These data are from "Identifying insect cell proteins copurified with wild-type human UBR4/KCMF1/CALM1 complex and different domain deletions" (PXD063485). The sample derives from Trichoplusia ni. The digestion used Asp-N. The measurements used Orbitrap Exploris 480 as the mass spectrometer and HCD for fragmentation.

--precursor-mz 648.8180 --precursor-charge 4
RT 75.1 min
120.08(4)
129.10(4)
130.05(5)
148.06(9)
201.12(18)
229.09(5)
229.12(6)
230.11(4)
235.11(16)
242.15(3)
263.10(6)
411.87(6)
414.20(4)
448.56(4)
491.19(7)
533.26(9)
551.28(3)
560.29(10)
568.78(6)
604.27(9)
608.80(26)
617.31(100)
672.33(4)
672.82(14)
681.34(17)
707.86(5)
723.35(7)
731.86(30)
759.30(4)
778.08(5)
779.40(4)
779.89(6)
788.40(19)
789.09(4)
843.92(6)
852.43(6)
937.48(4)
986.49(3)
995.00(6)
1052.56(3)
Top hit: DFNNIN[+0.9840]GLQLTQPATQGGYGGRRN (98%)
Modified residues: deamidation on N6 | Chemical formula: C109H170N36O38 | Calculated mass: 2591.2477 Da | Precursor error: -1.8 ppm | Share of listed intensity explained: 86% | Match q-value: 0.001 | From protein: Small ribosomal subunit protein eS17 (LOC113506555, A0A7E5WY31) | Location: 110-133 | Taxon: Trichoplusia ni | Residues whose order the peaks leave open: D1-F2, G7-L8, T15-N24
Marked peaks:
m/z 120.08: immonium F
m/z 201.12: internal-IN[+0.9840]-CO
m/z 229.09: internal-NN
m/z 229.12: internal-IN[+0.9840]
m/z 230.11: internal-TQ
m/z 235.11: a2
m/z 242.15: internal-LQ
m/z 263.10: b2
m/z 411.87: y12(3+)
m/z 414.20: internal-N[+0.9840]GLQ
m/z 491.19: b4
m/z 533.26: y10(2+)
m/z 568.78: y11(2+)
m/z 604.27: b5
m/z 608.80: y12-NH3(2+)
m/z 617.31: y12(2+)
m/z 672.33: y13-H2O(2+)
m/z 672.82: y13-NH3(2+)
m/z 681.34: y13(2+)
m/z 723.35: y14-NH3(2+)
m/z 731.86: y14(2+)
m/z 759.30: b7-NH3
m/z 779.89: y15-NH3(2+)
m/z 788.40: y15(2+)
m/z 843.92: y16-NH3(2+)
m/z 852.43: y16(2+)
m/z 937.48: y18(2+)
m/z 986.49: y19-NH3(2+)
m/z 995.00: y19(2+)